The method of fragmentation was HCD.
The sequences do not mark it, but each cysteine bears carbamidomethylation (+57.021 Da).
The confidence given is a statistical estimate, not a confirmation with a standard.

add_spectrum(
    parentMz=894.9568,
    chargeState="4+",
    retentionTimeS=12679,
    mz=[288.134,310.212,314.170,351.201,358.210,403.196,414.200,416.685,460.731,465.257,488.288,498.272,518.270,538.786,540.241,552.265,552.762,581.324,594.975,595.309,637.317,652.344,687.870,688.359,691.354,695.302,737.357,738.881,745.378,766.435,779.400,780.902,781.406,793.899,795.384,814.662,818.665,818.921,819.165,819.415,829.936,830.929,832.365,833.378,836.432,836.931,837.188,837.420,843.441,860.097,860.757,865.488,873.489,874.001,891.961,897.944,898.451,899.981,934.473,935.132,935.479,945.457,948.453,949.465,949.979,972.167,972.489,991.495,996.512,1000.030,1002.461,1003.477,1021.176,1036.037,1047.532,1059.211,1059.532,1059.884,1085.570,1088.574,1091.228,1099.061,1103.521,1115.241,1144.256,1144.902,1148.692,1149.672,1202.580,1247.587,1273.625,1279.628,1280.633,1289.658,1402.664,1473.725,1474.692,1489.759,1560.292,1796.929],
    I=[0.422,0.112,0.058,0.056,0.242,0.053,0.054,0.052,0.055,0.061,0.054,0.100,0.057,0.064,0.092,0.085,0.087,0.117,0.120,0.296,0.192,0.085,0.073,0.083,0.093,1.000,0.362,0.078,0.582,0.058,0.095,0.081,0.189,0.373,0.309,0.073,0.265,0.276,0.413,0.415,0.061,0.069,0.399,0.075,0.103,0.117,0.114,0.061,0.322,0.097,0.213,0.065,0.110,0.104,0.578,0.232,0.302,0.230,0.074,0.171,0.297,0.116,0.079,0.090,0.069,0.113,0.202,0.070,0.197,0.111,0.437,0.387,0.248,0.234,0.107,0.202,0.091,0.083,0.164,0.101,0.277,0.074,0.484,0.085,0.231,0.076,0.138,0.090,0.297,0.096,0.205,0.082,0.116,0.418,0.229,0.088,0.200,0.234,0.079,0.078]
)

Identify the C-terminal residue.
Histidine, i.e. H.

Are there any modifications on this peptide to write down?
The answer is no.

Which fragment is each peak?
- 695.302: y6
- 832.365: y7 +H
- 416.685: y7^2
- 945.457: y8 +L
- 1002.461: y9 +G
- 1103.521: y10 +T
- 552.265: y10^2
- 1202.580: y11 +V
- 1273.625: y12 +A
- 637.317: y12^2
- 1402.664: y13 +E
- 1473.725: y14 +A
- 737.357: y14^2
- 793.899: y15^2 +L
- 843.441: y16^2 +V
- 891.961: y17^2 +P
- 594.975: y17^3
- 949.465: y18^2 +D
- 934.473: y26^3
- 972.167: y27^3 +L
- 1021.176: y28^3 +F
- 1091.228: y30^3 +PL
- 818.665: y30^4
- 836.432: y31^4 +A
- 403.196: b4
- 691.354: b12^2
- 897.944: b16^2
- 1280.633: y24-NH3^2
- 288.134: b3-H2O
- 498.272: b5-H2O
- 738.881: b13-H2O^2
- 310.212: int(PVL)
- 314.170: int(LAE)
- 358.210: int(PLF)
- 414.200: int(LNAD)
- 540.241: int(PNQEA)
- 581.324: int(PVLAEA)
- 552.762: y10^2 M+1
- 818.921: y30^4 M+1
- 819.165: y30^4 M+2
- 819.415: y30^4 M+3
- 898.451: b16^2 M+1

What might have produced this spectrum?
FSAPLFLSHPHFLNADPVLAEAVTGLHPNQEAH
Match confidence: 0.99